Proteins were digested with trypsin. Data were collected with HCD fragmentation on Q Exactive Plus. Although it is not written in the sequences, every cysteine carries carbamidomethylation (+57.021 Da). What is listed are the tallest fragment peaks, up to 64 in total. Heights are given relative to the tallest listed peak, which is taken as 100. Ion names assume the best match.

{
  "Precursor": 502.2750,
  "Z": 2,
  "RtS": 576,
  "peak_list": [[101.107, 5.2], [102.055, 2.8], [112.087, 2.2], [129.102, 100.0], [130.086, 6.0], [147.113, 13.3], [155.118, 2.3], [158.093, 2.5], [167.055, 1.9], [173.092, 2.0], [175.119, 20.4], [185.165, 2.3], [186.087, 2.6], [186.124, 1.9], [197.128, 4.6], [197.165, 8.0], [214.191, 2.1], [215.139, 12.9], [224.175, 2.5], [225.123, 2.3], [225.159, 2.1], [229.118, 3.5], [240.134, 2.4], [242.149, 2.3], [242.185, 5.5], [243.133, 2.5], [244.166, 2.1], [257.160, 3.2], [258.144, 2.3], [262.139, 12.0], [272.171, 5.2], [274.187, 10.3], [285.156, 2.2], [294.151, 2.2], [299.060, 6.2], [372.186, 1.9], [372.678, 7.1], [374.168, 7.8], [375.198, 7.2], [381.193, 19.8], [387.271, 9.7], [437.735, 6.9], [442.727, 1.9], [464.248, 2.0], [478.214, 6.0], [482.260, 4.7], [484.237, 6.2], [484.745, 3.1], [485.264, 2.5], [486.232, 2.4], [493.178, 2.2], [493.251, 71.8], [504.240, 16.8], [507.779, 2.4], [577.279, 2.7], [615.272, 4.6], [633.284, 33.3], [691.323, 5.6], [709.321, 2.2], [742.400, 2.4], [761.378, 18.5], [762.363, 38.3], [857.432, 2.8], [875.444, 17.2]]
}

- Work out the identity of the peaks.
  y1-H2O 129.10 | y7 762.36 | y8 875.44 | y1 147.11 | y2 262.14 | y7-H2O^2+ 372.68 | y4 478.21 | y1-NH3 130.09 | y6 691.32 | b2 242.19 | a1 101.11 | b8 857.43 | E immonium 102.06 | y5 577.28 | b2-H2O 224.18 | b7 742.40 | int(ANV) 285.16 | b2-NH3 225.16 | a2 214.19 | int(ANVS) 372.19

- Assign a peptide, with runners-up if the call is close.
  KIANVSEDK (confidence 0.99)

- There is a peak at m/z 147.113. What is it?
  m/z: 147.113 | Ion: y1 | Description: the last residue (K), charge 1+

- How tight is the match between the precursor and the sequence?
  Theoretical m/z 502.2746; mass error +0.9 ppm.

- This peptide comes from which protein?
  Protein LOW PSII ACCUMULATION 1, chloroplastic (Mp_7g15330, A0AAF6BZU9), residues 311 to 319; the same sequence is also encoded elsewhere (other genes: 1).